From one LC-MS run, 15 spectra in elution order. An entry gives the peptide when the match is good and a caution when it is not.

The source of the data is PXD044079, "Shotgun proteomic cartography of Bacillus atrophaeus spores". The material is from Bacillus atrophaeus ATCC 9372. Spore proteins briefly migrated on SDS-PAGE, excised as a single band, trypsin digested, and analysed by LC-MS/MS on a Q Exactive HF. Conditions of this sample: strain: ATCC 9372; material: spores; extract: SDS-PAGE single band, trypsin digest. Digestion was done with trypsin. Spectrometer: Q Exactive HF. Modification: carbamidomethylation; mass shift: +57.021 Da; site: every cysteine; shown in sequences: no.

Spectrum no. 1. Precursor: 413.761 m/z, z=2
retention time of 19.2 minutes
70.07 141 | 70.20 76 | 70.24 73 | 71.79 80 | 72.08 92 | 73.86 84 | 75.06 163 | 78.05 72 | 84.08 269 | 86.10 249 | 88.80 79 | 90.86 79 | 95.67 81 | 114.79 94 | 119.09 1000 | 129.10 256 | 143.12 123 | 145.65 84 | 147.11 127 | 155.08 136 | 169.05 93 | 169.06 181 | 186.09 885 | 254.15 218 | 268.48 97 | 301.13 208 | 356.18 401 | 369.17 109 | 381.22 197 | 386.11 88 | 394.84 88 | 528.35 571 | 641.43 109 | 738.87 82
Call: GQIPGVKK (0.90)
Mods: none; Backbone bonds with an ion: 3 of 7; Protein match: Small ribosomal subunit protein uS14 (rpsN, A0ABM5LUA6); Protein positions: 79-86; Observed mass: 825.507 Da
Peaks accounted for: 70.07 (imm(P)), 72.08 (imm(V)), 84.08 (imm(K-NH3)), 86.10 (imm(L/I)), 129.10 (y1-H2O), 147.11 (y1), 169.06 (b2-NH3), 186.09 (b2), 254.15 (int PGV), 528.35 (y5), 641.43 (y6)

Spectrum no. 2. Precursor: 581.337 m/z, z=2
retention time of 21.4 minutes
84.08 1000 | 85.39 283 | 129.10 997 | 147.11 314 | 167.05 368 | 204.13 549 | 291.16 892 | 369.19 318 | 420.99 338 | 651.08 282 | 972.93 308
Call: KGDKVMVISGK (0.90)
Mods: none; Backbone bonds with an ion: 3 of 10; Protein match: Large ribosomal subunit protein uL24 (rplX, A0ABM5M3N0); Protein positions: 5-15; Observed mass: 1160.659 Da
Peaks accounted for: 84.08 (imm(K-NH3)), 129.10 (y1-H2O), 147.11 (y1), 204.13 (y2), 291.16 (y3)

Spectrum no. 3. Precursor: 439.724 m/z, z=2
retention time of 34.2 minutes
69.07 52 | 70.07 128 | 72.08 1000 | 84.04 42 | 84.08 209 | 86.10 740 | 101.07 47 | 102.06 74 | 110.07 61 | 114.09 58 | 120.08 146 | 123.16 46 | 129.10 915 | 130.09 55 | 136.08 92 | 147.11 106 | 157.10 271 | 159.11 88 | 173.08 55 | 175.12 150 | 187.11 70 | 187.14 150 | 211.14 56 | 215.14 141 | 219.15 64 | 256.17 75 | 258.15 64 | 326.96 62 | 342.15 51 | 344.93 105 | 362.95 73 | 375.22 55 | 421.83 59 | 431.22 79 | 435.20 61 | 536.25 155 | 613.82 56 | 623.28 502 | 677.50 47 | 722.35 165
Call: GVVSTMER (0.99)
Mods: none; Backbone bonds with an ion: 5 of 7; Protein match: Threonine--tRNA ligase (thrS, A0ABM5LZS5); Protein positions: 521-528; Observed mass: 877.433 Da
Peaks accounted for: 72.08 (imm(V)), 84.04 (imm(E-H2O)), 102.06 (imm(E)), 129.10 (a2), 157.10 (b2), 159.11 (int VS-CO), 175.12 (y1), 187.11 (int VS), 256.17 (b3), 435.20 (y3), 536.25 (y4), 623.28 (y5), 722.35 (y6)

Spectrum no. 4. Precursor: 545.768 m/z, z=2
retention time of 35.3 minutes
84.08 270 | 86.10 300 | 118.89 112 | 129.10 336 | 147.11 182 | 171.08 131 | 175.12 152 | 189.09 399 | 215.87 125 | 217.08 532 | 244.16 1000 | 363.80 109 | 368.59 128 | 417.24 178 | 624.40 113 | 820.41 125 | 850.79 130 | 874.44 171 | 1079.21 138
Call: SEETVSVDPK (0.90)
Mods: none; Backbone bonds with an ion: 3 of 9; Protein match: Uridine kinase (udk, A0ABM5LZF8); Protein positions: 96-105; Observed mass: 1089.521 Da
Peaks accounted for: 84.08 (imm(K-NH3)), 129.10 (y1-H2O), 147.11 (y1), 189.09 (a2), 217.08 (b2), 244.16 (y2), 874.44 (y8)

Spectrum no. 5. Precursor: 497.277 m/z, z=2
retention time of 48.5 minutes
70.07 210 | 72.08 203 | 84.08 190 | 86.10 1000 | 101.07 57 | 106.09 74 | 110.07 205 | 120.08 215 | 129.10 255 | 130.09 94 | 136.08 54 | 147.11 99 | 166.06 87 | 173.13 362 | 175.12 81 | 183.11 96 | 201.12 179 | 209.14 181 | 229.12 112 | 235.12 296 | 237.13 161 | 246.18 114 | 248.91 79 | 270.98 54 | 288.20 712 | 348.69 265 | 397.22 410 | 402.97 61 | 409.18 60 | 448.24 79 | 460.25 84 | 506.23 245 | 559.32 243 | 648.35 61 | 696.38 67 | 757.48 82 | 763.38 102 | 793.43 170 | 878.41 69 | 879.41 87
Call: SLPHVGDIR (0.99)
Mods: none; Backbone bonds with an ion: 6 of 8; Protein match: Adenosylmethionine-8-amino-7-oxononanoate aminotransferase (bioA, A0ABM5M0F2); Protein positions: 359-367; Observed mass: 992.539 Da
Peaks accounted for: 70.07 (imm(P)), 72.08 (imm(V)), 86.10 (imm(L/I)), 110.07 (imm(H)), 173.13 (a2), 175.12 (y1), 183.11 (b2-H2O), 201.12 (b2), 209.14 (int HV-CO), 229.12 (int DI), 235.12 (int PH), 237.13 (int HV), 288.20 (y2), 348.69 (y6++), 397.22 (y7++), 409.18 (int HVGD), 460.25 (y4), 506.23 (int PHVGD), 559.32 (y5), 696.38 (y6), 793.43 (y7)

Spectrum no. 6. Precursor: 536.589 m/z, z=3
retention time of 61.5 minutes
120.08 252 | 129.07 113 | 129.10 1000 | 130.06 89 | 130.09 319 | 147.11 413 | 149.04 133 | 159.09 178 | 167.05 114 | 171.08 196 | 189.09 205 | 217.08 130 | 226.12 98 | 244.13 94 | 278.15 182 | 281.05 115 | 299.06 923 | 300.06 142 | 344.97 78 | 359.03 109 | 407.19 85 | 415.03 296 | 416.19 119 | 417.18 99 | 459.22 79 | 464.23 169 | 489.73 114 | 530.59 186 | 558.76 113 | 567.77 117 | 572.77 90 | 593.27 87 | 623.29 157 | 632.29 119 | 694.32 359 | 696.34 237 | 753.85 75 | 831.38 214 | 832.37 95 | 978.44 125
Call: TDKEGVFHTEWMK (0.99)
Mods: none; Backbone bonds with an ion: 11 of 12; Protein match: 6-phosphogluconate dehydrogenase, decarboxylating (BATR1942_10240, A0ABN3ZBJ5); Protein positions: 457-469; Observed mass: 1606.745 Da
Peaks accounted for: 120.08 (imm(F)), 129.10 (y1-H2O), 130.09 (y1-NH3), 147.11 (y1), 159.09 (imm(W)), 189.09 (a2), 217.08 (b2), 244.13 (int DK), 278.15 (y2), 407.19 (y6-H2O++), 416.19 (y6++), 417.18 (int TEW), 464.23 (y3), 489.73 (y7++), 530.59 (precursor-H2O+++), 558.76 (y9-H2O++), 567.77 (y9++), 572.77 (b10++), 593.27 (y4), 623.29 (y10-H2O++), 632.29 (y10++), 694.32 (y5), 696.34 (y11++), 753.85 (y12++), 831.38 (y6), 978.44 (y7)

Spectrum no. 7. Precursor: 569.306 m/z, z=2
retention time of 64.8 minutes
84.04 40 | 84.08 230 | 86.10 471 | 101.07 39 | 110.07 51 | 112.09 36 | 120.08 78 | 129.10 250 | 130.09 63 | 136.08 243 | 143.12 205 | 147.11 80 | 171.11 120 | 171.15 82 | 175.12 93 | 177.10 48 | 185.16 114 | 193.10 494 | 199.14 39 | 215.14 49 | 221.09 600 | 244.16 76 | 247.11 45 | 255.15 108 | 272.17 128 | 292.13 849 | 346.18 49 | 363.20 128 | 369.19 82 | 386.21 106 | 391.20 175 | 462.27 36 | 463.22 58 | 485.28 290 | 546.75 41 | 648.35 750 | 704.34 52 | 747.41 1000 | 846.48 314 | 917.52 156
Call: GYAVVYVNPR (0.99)
Mods: none; Backbone bonds with an ion: 8 of 9; Protein match: Acylaminoacyl-peptidase (BATR1942_13940, A0ABM5M0R1); Protein positions: 460-469; Observed mass: 1136.597 Da
Peaks accounted for: 112.09 (imm(R-NH3)), 136.08 (imm(Y)), 143.12 (int AV-CO), 171.11 (int AV), 171.15 (int VV-CO), 175.12 (y1), 193.10 (a2), 199.14 (int VV), 221.09 (b2), 255.15 (y2-NH3), 272.17 (y2), 292.13 (b3), 363.20 (a4), 369.19 (y3-NH3), 386.21 (y3), 391.20 (b4), 485.28 (y4), 648.35 (y5), 747.41 (y6), 846.48 (y7), 917.52 (y8)

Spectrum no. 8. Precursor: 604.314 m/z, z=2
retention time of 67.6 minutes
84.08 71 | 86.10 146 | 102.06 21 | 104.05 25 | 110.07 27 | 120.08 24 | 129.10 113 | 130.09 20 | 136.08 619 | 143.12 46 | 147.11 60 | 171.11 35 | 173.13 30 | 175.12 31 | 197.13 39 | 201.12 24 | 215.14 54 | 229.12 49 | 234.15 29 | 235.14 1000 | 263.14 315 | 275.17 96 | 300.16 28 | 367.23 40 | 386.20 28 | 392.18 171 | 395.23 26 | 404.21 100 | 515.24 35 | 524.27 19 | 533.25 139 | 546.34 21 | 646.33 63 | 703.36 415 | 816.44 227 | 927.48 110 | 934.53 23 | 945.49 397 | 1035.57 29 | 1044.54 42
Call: YVEIGIEEGAK (0.99)
Mods: none; Backbone bonds with an ion: 8 of 10; Protein match: Betaine-aldehyde dehydrogenase (BATR1942_13345, A0ABM5M0A5); Protein positions: 337-347; Observed mass: 1206.613 Da
Peaks accounted for: 84.08 (imm(K-NH3)), 86.10 (imm(L/I)), 102.06 (imm(E)), 129.10 (y1-H2O), 130.09 (y1-NH3), 136.08 (imm(Y)), 143.12 (int IG-CO), 147.11 (y1), 171.11 (int IG), 201.12 (y2-NH3), 229.12 (int VE), 235.14 (a2), 263.14 (b2), 275.17 (y3), 300.16 (int EIG), 386.20 (y4-H2O), 392.18 (b3), 404.21 (y4), 515.24 (y5-H2O), 533.25 (y5), 646.33 (y6), 703.36 (y7), 816.44 (y8), 927.48 (y9-H2O), 945.49 (y9)

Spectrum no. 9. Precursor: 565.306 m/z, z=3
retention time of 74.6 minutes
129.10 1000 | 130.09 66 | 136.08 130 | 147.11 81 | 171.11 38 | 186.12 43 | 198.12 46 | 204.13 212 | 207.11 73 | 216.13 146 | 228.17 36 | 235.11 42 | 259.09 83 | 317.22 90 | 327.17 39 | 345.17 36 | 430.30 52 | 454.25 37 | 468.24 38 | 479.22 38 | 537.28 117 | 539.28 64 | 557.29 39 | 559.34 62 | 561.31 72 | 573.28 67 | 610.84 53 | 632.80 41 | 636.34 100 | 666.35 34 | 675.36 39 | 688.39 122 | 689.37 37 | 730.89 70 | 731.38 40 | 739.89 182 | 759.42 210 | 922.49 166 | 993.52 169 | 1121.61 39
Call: SKEEVKAYAEELLGK (0.99)
Mods: none; Backbone bonds with an ion: 13 of 14; Protein match: Succinate--CoA ligase [ADP-forming] subunit beta (sucC, A0ABN3Z9V8); Protein positions: 65-79; Observed mass: 1692.896 Da
Peaks accounted for: 129.10 (y1-H2O), 130.09 (y1-NH3), 136.08 (imm(Y)), 147.11 (y1), 171.11 (int LG), 186.12 (y2-H2O), 198.12 (b2-H2O), 204.13 (y2), 207.11 (int AY-CO), 216.13 (b2), 228.17 (int VK), 235.11 (int AY), 259.09 (int EE), 317.22 (y3), 327.17 (b3-H2O), 345.17 (b3), 430.30 (y4), 468.24 (b8++), 559.34 (y5), 561.31 (y10++), 573.28 (b5), 610.84 (y11++), 632.80 (b11++), 675.36 (y12++), 688.39 (y6), 730.89 (y13-H2O++), 731.38 (y13-NH3++), 739.89 (y13++), 759.42 (y7), 922.49 (y8), 993.52 (y9), 1121.61 (y10)

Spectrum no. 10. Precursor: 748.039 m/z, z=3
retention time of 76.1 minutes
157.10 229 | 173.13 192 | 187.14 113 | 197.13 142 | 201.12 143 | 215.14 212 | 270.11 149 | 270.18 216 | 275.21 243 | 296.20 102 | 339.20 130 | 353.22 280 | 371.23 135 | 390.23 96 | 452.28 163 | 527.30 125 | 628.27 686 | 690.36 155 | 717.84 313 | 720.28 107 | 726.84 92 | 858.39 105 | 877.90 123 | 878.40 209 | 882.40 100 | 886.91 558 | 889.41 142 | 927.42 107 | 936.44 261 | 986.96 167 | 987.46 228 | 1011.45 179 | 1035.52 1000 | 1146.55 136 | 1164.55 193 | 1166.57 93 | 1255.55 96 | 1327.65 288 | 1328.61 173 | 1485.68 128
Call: GVLTVGTEGTYEPFTYHDKK (0.99)
Mods: none; Backbone bonds with an ion: 12 of 19; Protein match: Cystine ABC transporter (Substrate-binding lipoprotein) (BATR1942_20480, A0ABM5M4V6); Protein positions: 45-64; Observed mass: 2241.095 Da
Peaks accounted for: 157.10 (b2), 173.13 (int TV-CO), 187.14 (int LT-CO), 197.13 (int LT-H2O), 201.12 (int TV), 215.14 (int LT), 270.18 (b3), 275.21 (y2), 353.22 (b4-H2O), 371.23 (b4), 390.23 (y3), 452.28 (b5-H2O), 527.30 (y4), 690.36 (y5), 858.39 (y14++), 877.90 (y15-H2O++), 878.40 (y15-NH3++), 886.91 (y15++), 927.42 (y16-H2O++), 936.44 (y16++), 986.96 (y17++), 987.46 (y17++ isotope), 1035.52 (y8), 1146.55 (y9-H2O), 1164.55 (y9), 1485.68 (y12)

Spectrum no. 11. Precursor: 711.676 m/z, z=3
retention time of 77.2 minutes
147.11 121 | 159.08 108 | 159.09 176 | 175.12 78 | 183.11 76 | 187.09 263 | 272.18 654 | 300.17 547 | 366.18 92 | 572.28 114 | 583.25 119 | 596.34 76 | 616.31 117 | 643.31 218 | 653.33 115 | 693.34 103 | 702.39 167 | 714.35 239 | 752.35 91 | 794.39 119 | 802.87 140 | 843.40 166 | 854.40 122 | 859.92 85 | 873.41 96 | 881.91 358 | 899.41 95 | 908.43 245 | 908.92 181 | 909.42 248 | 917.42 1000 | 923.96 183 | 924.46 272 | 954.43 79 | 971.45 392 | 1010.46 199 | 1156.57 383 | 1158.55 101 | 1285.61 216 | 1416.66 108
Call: LWAGTTSMEGKQEAASFYR (0.99)
Mods: none; Backbone bonds with an ion: 14 of 18; Protein match: SMP-30/Gluconolactonase/LRE-like region domain-containing protein (BATR1942_14525, A0ABM5M1B8); Protein positions: 110-128; Observed mass: 2132.006 Da
Peaks accounted for: 159.08 (int GT), 159.09 (imm(W)), 175.12 (y1), 272.18 (a2), 300.17 (b2), 572.28 (y4), 643.31 (y5), 714.35 (y6), 752.35 (y13++), 802.87 (y14++), 843.40 (y7), 881.91 (y16++), 908.92 (y17-NH3++), 909.42 (y17-NH3++ isotope), 917.42 (y17++), 954.43 (y8-NH3), 971.45 (y8), 1010.46 (y18++), 1156.57 (y10), 1285.61 (y11), 1416.66 (y12)

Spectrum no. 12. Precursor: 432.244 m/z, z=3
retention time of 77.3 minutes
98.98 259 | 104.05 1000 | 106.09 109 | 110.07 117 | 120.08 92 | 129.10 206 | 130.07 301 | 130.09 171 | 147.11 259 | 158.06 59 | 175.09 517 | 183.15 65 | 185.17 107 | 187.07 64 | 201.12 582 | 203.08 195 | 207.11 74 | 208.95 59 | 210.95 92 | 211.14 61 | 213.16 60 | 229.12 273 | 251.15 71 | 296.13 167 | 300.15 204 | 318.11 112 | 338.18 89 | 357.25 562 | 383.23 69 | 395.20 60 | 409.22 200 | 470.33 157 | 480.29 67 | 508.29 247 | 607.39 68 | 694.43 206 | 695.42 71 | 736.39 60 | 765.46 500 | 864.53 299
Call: MADIVASHLPLK (0.99)
Mods: none; Backbone bonds with an ion: 9 of 11; Protein match: Lon protease (lon, A0ABM5LZH6); Protein positions: 163-174; Observed mass: 1293.710 Da
Peaks accounted for: 104.05 (imm(M)), 110.07 (imm(H)), 129.10 (y1-H2O), 130.09 (y1-NH3), 147.11 (y1), 175.09 (a2), 183.15 (int LP-CO), 185.17 (int IV-CO), 187.07 (int AD), 201.12 (int DI-CO), 203.08 (b2), 211.14 (int LP), 213.16 (int IV), 229.12 (int DI), 251.15 (int HL), 296.13 (int ASH), 300.15 (int ADI), 318.11 (b3), 338.18 (int SHL), 357.25 (y3), 383.23 (y7++), 395.20 (int VASH), 409.22 (int ASHL), 470.33 (y4), 607.39 (y5), 694.43 (y6), 765.46 (y7), 864.53 (y8)

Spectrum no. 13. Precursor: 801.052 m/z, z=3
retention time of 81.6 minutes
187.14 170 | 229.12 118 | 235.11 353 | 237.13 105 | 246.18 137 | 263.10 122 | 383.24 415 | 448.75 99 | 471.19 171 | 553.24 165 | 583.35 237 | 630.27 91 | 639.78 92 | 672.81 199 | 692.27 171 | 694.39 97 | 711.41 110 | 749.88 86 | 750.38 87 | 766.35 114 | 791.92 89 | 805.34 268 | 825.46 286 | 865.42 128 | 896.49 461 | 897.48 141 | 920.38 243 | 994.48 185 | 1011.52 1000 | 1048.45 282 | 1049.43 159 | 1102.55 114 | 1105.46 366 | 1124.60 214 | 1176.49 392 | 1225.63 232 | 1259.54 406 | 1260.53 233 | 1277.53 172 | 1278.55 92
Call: DFYEHLDQGATIDANQSIHVK (0.99)
Mods: none; Backbone bonds with an ion: 15 of 20; Protein match: YcgI (BATR1942_20200, A0ABM5M489); Protein positions: 43-63; Observed mass: 2400.134 Da
Peaks accounted for: 229.12 (int LD), 235.11 (a2), 237.13 (int HV), 246.18 (y2), 263.10 (b2), 383.24 (y3), 448.75 (y8++), 553.24 (b9++), 583.35 (y5), 630.27 (b11-H2O++), 692.27 (b5), 694.39 (y6-NH3), 711.41 (y6), 805.34 (b6), 825.46 (y7), 896.49 (y8), 920.38 (b7), 994.48 (y9-NH3), 1011.52 (y9), 1048.45 (b8), 1105.46 (b9), 1124.60 (y10), 1176.49 (b10), 1225.63 (y11), 1259.54 (b11-H2O), 1260.53 (b11-NH3), 1277.53 (b11)

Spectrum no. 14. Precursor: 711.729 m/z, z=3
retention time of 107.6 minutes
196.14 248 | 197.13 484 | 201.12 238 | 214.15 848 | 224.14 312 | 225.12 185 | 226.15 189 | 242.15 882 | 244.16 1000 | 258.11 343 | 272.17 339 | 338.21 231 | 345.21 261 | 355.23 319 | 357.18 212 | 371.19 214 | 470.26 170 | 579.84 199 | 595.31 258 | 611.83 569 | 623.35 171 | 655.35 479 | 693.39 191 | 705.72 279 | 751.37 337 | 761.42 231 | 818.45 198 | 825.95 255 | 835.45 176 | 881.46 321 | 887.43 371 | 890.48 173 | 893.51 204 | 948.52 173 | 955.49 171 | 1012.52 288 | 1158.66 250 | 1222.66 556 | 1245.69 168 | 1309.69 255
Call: QLIQEVLSPLGHNLM[+15.9949]VTPK (0.99)
Mods: oxidation on M15; Backbone bonds with an ion: 11 of 18; Protein match: Germination protease (gpr, A0ABM5LZ34); Protein positions: 314-332; Observed mass: 2132.165 Da
Peaks accounted for: 201.12 (int LS), 214.15 (a2), 224.14 (b2-H2O), 225.12 (b2-NH3), 226.15 (y2-H2O), 242.15 (b2), 244.16 (y2), 258.11 (int QE), 338.21 (b3-NH3), 345.21 (y3), 355.23 (b3), 357.18 (int QEV), 371.19 (int IQE), 470.26 (int IQEV), 579.84 (y11-CH4SO++), 595.31 (b5-NH3), 611.83 (y11++), 623.35 (y12-CH4SO++), 655.35 (y12++), 693.39 (b6-H2O), 705.72 (precursor-H2O+++), 761.42 (y14++), 818.45 (y7), 825.95 (y15++), 881.46 (y16-NH3++), 893.51 (b8-H2O), 948.52 (y9-CH4SO), 955.49 (y8), 1012.52 (y9), 1158.66 (y11-CH4SO), 1222.66 (y11), 1245.69 (y12-CH4SO), 1309.69 (y12)

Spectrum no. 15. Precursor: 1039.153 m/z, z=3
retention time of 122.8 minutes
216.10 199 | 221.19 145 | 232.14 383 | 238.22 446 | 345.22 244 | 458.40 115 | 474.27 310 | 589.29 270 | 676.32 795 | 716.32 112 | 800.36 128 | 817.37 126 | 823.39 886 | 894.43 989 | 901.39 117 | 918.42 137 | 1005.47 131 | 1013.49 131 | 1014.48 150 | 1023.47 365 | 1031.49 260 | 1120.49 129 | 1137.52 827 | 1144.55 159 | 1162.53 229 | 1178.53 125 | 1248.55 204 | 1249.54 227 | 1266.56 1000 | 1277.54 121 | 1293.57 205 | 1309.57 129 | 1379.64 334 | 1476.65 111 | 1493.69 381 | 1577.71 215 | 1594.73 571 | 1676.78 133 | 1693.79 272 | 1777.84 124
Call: AISDSQNTTLM[+15.9949]MIVTNLENEAFSDELGR (0.60); AISDSQNTTLMM[+15.9949]IVTNLENEAFSDELGR (0.40)
These differ only in where the modification sits.
Protein match: Spore peptidoglycan hydrolase (BATR1942_18690, A0ABN3ZFU9); Protein positions: 152-179; Observed mass: 3114.437 Da
Peaks accounted for under the best match: 216.10 (int SQ), 232.14 (y2), 345.22 (y3), 474.27 (y4), 589.29 (y5), 676.32 (y6), 716.32 (b7), 817.37 (b8), 823.39 (y7), 894.43 (y8), 901.39 (b9-NH3), 918.42 (b9), 1005.47 (y9-H2O), 1013.49 (b10-H2O), 1023.47 (y9), 1031.49 (b10), 1120.49 (y10-NH3), 1137.52 (y10), 1178.53 (b11), 1248.55 (y11-H2O), 1249.54 (y11-NH3), 1266.56 (y11), 1309.57 (b12), 1379.64 (y12), 1476.65 (y13-NH3), 1493.69 (y13), 1577.71 (y14-NH3), 1594.73 (y14), 1676.78 (y15-NH3), 1693.79 (y15)